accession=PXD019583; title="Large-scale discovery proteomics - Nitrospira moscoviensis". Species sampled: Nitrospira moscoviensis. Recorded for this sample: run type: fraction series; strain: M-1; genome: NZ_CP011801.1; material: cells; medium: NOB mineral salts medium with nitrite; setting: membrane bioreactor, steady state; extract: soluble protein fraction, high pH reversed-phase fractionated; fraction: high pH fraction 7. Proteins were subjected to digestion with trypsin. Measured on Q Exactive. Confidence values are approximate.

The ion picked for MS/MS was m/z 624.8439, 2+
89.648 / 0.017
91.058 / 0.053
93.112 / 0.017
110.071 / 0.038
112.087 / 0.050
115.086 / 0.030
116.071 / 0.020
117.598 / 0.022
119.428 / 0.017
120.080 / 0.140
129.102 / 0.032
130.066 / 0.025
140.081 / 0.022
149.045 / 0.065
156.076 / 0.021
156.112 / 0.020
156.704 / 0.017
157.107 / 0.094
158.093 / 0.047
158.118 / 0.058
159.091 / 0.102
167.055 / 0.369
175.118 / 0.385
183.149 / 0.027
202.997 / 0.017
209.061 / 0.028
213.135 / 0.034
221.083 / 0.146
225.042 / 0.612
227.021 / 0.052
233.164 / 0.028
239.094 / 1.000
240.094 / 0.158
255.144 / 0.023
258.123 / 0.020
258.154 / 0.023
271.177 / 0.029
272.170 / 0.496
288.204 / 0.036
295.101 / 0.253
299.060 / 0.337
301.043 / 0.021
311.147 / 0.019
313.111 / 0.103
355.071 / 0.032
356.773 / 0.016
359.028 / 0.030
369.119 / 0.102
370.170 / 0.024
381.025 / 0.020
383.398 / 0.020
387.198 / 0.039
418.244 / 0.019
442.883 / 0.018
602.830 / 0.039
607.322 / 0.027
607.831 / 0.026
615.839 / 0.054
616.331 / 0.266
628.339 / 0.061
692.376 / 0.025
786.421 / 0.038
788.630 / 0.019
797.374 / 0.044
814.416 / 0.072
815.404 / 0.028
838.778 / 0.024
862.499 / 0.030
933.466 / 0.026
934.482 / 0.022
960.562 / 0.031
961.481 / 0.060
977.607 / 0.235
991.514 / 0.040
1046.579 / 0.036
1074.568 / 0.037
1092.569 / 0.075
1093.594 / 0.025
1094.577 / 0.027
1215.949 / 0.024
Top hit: RTEAVAWFLR - firm
Modified residues: none; Elemental formula: C58H89N17O14; Monoisotopic mass: 1247.6775 Da; Backbone bonds with an ion: 8 of 9; Taxon: Nitrospira moscoviensis; Precursor neutral mass: 1247.673 Da; Order taken from the database: A4-V5
Explained peaks: 175.118 -> y1+, 288.204 -> y2+, 692.376 -> y5+, 862.499 -> y7+, 1092.569 -> y9+, 258.154 -> b2+, 387.198 -> b3+, 628.339 -> b6+, 814.416 -> b7+, 961.481 -> b8+, 1074.568 -> b9+, 157.107 -> y1-H2O+, 158.093 -> y1-NH3+, 271.177 -> y2-NH3+, 418.244 -> y3-NH3+, 370.170 -> b3-NH3+, 786.421 -> a7+, 1046.579 -> a9+, 615.839 -> parent-H2O++, 616.331 -> parent-NH3++, 112.087 -> imm R-NH3, 120.080 -> imm F, 159.091 -> imm W